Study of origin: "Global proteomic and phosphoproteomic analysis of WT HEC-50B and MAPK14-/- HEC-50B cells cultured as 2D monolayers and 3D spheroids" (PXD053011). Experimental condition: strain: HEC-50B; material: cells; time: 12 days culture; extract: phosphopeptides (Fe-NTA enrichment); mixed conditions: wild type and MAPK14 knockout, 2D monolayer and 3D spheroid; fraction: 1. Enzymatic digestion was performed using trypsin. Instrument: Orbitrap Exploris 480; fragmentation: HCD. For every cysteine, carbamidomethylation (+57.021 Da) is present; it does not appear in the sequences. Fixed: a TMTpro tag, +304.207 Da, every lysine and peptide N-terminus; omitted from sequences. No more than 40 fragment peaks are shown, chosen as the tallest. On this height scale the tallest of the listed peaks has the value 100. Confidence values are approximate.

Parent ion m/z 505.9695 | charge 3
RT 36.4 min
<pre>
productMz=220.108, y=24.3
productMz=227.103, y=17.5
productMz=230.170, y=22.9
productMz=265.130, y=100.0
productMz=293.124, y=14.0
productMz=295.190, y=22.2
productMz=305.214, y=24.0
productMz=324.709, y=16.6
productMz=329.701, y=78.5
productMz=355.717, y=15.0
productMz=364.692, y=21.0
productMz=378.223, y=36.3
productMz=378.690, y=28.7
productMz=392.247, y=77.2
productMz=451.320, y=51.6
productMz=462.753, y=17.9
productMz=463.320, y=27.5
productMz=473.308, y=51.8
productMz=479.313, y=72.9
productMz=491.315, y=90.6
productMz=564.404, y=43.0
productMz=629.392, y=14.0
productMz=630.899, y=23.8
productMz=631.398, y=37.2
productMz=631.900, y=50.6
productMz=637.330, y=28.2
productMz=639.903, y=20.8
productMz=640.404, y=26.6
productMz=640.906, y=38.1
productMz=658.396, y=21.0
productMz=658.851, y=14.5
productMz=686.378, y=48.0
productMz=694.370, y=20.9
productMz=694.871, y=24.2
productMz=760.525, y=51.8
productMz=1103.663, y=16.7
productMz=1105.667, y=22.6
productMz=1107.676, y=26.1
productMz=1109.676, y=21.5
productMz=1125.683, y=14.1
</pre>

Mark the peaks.
- b3-H3PO4++, 329.701
- y4, 760.525
- prec-H3PO4+++, 473.308
- y1, 451.320
- y2, 564.404
- b3++, 378.690
- whole tag, 305.214
- b2++, 295.190
- b3-H3PO4, 658.396

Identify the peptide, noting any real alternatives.
QRS[Phospho]PVLK (near certain, 99%)

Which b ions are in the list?
b2 and b3.

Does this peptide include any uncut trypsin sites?
The missed-cleavage count is 1, with no cut after R2.

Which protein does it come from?
Capping protein, Arp2/3 and myosin-I linker protein 2 (CARMIL2, Q6F5E8), residues 1379 to 1385.